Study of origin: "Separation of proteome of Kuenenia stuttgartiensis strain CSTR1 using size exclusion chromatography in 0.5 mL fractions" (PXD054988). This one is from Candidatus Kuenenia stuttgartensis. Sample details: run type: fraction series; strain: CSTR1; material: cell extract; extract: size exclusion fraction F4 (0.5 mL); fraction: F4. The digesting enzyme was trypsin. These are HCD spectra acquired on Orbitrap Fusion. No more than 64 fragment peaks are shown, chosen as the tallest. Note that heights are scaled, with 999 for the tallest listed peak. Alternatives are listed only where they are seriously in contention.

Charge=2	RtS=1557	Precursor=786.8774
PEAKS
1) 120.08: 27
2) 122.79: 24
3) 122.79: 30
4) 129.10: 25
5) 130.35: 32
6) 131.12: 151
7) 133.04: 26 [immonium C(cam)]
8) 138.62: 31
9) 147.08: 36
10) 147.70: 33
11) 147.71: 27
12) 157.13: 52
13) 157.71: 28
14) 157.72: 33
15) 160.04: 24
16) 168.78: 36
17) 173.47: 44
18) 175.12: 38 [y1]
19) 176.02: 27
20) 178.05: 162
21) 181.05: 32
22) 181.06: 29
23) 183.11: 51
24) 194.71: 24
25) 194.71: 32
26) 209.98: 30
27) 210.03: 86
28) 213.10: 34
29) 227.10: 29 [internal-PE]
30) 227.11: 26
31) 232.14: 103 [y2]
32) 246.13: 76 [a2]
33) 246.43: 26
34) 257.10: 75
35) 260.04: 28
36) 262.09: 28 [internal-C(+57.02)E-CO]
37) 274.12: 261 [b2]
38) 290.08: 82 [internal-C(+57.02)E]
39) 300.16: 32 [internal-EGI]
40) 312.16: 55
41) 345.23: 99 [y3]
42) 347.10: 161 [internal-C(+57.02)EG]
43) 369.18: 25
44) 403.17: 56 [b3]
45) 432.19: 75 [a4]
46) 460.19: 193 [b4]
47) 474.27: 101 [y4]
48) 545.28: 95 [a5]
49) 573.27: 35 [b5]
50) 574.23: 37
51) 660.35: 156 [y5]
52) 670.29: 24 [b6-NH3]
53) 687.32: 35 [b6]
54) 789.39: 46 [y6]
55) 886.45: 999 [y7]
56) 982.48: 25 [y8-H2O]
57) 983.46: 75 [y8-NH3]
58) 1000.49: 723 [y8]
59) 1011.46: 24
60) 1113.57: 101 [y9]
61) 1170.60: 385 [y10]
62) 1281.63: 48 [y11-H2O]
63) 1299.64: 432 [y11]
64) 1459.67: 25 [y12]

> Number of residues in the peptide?
Residues: 13.

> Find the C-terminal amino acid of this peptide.
That is arginine (R).

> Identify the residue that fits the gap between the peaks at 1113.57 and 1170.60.
The residue matching the gap of 57.03 is glycine (G), residue mass 57.02.

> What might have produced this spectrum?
{"LC(+57.02)EGINPEWEIGR": "secure"}

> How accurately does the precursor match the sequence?
The computed m/z is 786.8774; the error is therefore 0.0 ppm.